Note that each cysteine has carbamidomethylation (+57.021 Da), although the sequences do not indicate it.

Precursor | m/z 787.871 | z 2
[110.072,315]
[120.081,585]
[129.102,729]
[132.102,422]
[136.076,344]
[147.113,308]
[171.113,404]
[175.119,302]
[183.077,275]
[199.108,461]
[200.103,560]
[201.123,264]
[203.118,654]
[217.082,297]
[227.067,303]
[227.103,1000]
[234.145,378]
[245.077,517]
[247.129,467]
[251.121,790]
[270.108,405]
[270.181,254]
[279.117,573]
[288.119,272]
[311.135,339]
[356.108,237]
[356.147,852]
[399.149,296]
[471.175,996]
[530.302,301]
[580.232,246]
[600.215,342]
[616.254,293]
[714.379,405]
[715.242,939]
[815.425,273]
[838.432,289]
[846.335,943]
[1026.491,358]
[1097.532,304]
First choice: FMAQAGMGASEFISK
ID confidence: strong
Modifications: none | Molecular formula: C69H107N17O21S2 | Calculated monoisotopic mass: 1573.7269 Da | Matched intensity: 24% | Bond coverage: 6 of 14
Annotation: y1 (147.113) | y2 (234.145) | y8 (838.432) | y10 (1026.491) | y11 (1097.532) | b2 (279.117) | y1-H2O (129.102) | a2 (251.121) | immonium F (120.081)

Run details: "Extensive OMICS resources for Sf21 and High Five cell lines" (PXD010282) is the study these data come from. Species in the dataset: Spodoptera frugiperda and Trichoplusia ni. Sample conditions: strain: Sf21; material: cells; extract: tryptic peptides, high pH reversed-phase prefractionated; method: MaxQuant Andromeda peak list, HCD FTMS. Protease for the digest: trypsin. The software merged each recognised isotope cluster into one peak at charge 1.